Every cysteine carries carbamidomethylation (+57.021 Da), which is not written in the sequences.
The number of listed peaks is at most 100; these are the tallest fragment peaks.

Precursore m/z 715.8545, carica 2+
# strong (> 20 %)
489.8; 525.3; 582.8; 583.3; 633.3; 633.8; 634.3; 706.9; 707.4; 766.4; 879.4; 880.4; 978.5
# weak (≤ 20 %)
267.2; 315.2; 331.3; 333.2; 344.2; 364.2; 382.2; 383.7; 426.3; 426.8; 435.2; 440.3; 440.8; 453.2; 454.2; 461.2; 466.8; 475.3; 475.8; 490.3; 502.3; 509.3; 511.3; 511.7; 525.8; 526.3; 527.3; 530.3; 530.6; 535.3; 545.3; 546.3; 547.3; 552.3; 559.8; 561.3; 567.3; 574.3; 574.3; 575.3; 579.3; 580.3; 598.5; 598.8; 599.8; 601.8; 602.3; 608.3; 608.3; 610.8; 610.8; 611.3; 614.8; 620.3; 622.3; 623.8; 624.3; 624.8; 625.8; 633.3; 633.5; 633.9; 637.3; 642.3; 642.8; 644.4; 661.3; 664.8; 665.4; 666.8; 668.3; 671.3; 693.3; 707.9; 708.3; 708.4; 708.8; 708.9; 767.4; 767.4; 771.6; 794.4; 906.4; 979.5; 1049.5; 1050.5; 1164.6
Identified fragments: y2 267.2, y3 382.2, y4 453.2, y5 552.3, y7 794.4, b4 509.3, b6 637.3, b7 766.4, b7²⁺ 383.7, b8 879.4, b9 978.5, b9²⁺ 489.8, b10 1049.5, b10²⁺ 525.3, b11 1164.6, b11²⁺ 582.8, b12²⁺ 633.3, y3-H2O 364.2, y4-H2O 435.2, b6-NH3 620.3, precursor-H2O²⁺ 706.9, b7 isotope 767.4, b9 isotope 979.5, b10 isotope 1050.5
Suggested sequence: TNHRGAEIVADTF, confident
PTMs: none | Matched intensity: 45% | Backbone bonds with an ion: 8 of 12 | Source protein: Putative hydrolase DDAH2 (DDAH2, O95865)

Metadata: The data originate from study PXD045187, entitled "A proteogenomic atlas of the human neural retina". The sample was sourced from Homo sapiens. Conditions of this sample: material: neural retina; clinical group: healthy (no visual impairment). The sample was digested using chymotrypsin. Spectra from timsTOF Pro 2. Expect fragment mass errors of up to 0.5 m/z.